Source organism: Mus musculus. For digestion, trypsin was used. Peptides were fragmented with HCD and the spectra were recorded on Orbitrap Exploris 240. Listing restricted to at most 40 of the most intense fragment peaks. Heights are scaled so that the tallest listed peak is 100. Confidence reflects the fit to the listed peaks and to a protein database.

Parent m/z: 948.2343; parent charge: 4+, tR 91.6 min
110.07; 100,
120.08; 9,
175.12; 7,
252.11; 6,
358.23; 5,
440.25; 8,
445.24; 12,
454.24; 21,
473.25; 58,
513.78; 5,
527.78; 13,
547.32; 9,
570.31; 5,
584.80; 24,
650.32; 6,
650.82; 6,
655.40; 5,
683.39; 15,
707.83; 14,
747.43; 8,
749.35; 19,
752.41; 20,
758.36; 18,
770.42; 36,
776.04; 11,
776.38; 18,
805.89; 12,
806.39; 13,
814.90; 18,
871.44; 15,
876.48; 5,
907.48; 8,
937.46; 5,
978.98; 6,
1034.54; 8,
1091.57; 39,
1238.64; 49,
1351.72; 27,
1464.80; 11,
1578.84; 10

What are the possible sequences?
(+229.16)-QDPLSHFNMDTLLMTTHNLLFGGTETVGTTLR
ID confidence: 99%

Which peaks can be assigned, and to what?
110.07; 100 immonium H,
120.08; 9 immonium F,
175.12; 7 y(1),
252.11; 6 int(HN),
358.23; 5 b(1),
440.25; 8 ?,
445.24; 12 b(6)-H2O 2+,
454.24; 21 b(6) 2+,
473.25; 58 b(2),
513.78; 5 ?,
527.78; 13 b(7) 2+,
547.32; 9 y(5),
570.31; 5 b(3),
584.80; 24 b(8) 2+,
650.32; 6 b(9) 2+,
650.82; 6 b(9) 2+ 13C,
655.40; 5 a(4),
683.39; 15 b(4),
707.83; 14 b(10) 2+,
747.43; 8 y(7),
749.35; 19 b(11)-H2O 2+,
752.41; 20 b(5)-H2O,
758.36; 18 b(11) 2+,
770.42; 36 b(5),
776.04; 11 b(18) 3+,
776.38; 18 b(18) 3+ 13C,
805.89; 12 b(12)-H2O 2+,
806.39; 13 b(12)-NH3 2+,
814.90; 18 b(12) 2+,
871.44; 15 b(13) 2+,
876.48; 5 y(8),
907.48; 8 b(6),
937.46; 5 ?,
978.98; 6 b(15)-NH3 2+,
1034.54; 8 y(10),
1091.57; 39 y(11),
1238.64; 49 y(12),
1351.72; 27 y(13),
1464.80; 11 y(14),
1578.84; 10 y(15)

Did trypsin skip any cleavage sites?
None present.